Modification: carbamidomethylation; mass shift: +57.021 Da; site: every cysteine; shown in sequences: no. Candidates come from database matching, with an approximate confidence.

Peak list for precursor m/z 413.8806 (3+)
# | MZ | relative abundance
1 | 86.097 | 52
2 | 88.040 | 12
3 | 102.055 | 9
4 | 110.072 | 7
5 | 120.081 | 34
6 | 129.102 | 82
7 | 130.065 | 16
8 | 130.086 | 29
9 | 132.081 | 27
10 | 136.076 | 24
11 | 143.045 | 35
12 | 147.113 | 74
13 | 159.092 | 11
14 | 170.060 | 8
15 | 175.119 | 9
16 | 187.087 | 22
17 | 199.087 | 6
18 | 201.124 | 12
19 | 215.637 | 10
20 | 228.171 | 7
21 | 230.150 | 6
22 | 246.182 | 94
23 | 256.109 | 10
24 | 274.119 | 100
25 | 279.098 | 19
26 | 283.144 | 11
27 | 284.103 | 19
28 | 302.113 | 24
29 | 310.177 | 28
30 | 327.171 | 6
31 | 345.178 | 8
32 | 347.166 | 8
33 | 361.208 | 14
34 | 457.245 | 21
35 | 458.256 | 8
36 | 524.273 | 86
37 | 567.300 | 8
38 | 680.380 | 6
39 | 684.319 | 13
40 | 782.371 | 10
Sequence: TKDIE[Dehydrated]DVFYK (0.45) / TKDIED[Dehydrated]VFYK (0.40)
Protein: Serine/arginine-rich splicing factor 1 (SRSF1, Q07955)
Location: 29-38
Organism: Homo sapiens
Observed mass: 1238.620 Da
Explained peaks for the leading candidate:
mz,ion
129.102,y1-H2O
147.113,y1
86.097,immonium L/I
120.081,immonium F
130.086,y1-NH3
310.177,y2
136.076,immonium Y
457.245,y3
684.319,b6
88.040,immonium D
782.371,y6
345.178,b3
230.150,b2

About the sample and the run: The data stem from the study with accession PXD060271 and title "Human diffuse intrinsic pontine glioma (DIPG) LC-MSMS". The sample analysed here came from Homo sapiens. Protease for the digest: trypsin. The instrument was Q Exactive HF, and the fragmentation method was HCD.